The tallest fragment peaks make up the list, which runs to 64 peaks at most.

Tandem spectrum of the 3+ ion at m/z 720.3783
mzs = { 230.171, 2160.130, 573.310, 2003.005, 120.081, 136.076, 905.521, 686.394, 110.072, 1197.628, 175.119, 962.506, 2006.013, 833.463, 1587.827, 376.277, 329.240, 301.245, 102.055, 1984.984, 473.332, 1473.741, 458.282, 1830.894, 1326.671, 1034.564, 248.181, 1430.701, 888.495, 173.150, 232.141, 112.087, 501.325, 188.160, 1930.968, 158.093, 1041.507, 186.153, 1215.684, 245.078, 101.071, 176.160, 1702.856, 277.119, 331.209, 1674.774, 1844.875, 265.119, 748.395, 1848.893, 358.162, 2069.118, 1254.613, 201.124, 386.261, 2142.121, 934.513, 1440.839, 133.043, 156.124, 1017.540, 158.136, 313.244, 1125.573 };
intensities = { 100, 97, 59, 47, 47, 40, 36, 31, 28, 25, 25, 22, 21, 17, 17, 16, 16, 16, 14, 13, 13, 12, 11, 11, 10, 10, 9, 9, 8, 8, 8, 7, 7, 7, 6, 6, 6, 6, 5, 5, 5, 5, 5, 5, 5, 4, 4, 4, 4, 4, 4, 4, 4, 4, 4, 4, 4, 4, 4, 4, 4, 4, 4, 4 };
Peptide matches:
1. (+229.16)-VEDLFEYEGC(+57.02)K(+229.16)VGR, probability 99%
Matched intensity: 60%; Bonds covered: 11 of 13; Observed mass: 2158.113 Da; Residues the ladder does not order: G9-K11
Peak identities:
m/z 175.12: y1+
m/z 232.14: y2+
m/z 331.21: y3+
m/z 905.52: y6+
m/z 1034.56: y7+
m/z 1197.63: y8+
m/z 1326.67: y9+
m/z 1473.74: y10+
m/z 1830.89: y13+
m/z 329.24: b1+
m/z 458.28: b2+
m/z 573.31: b3+
m/z 686.39: b4+
m/z 833.46: b5+
m/z 962.51: b6+
m/z 1125.57: b7+
m/z 1254.61: b8+
m/z 158.09: y1-NH3+
m/z 888.50: y6-NH3+
m/z 1017.54: y7-NH3+
m/z 301.25: a1+
m/z 934.51: a6+
m/z 245.08: internal-ED
m/z 277.12: internal-FE
m/z 358.16: internal-EDL
m/z 102.06: imm E
m/z 112.09: imm R-NH3
m/z 120.08: imm F
m/z 133.04: imm C(cam)
m/z 136.08: imm Y
m/z 230.17: cleaved tag

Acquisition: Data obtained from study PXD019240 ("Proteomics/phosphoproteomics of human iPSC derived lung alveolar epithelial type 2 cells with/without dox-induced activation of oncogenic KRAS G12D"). Source species: Homo sapiens. Experimental condition: strain: iPSC line with NKX2-1 GFP and SFTPC tdTomato reporters; material: iPSC-derived alveolar epithelial type 2 cells; genotype: doxycycline-inducible KRAS G12D in AAVS1; extract: whole proteome; tmt mix: doxycycline vs vehicle. Protease: trypsin. These spectra were measured on Q Exactive HF-X. Multiply charged fragments may be listed at their singly charged m/z, since the data were charge-deconvoluted.